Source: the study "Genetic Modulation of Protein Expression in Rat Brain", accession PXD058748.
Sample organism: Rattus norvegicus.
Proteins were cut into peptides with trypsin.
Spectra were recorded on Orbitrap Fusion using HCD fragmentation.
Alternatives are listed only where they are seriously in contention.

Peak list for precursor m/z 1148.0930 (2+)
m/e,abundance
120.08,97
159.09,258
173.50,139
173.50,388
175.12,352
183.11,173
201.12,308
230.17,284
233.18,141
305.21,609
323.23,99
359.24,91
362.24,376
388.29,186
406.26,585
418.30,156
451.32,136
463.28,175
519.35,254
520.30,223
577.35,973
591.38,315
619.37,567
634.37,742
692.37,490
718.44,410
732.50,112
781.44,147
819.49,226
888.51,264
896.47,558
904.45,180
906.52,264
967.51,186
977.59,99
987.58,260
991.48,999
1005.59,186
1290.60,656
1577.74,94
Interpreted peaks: [(175.12, "y1"), (359.24, "y3"), (577.35, "y5"), (692.37, "y6"), (904.45, "y8"), (991.48, "y9"), (1290.60, "y12"), (1577.74, "y15"), (362.24, "b1"), (463.28, "b2"), (520.30, "b3"), (619.37, "b4"), (718.44, "b5"), (819.49, "b6"), (906.52, "b7"), (1005.59, "b8"), (888.51, "b7-H2O"), (987.58, "b8-H2O"), (591.38, "a4"), (977.59, "a8"), (183.11, "int(VT-H2O)"), (201.12, "int(VT)"), (120.08, "imm(F)"), (305.21, "whole tag")]
Sequences that fit:
* (tmtpro)-GTGVVTSVPSDSPDDFAALR (99%)
PTMs: a TMTpro tag on the N-terminus
Chemical formula: C93[13C]7H160N24[15N]2O35
Calculated mass: 2294.1715 Da
Error: -0.0 ppm
Bond coverage: 14 of 19
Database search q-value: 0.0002
Order not shown by the fragments: P9-D11, P13-D14, F16-A17, A18-L19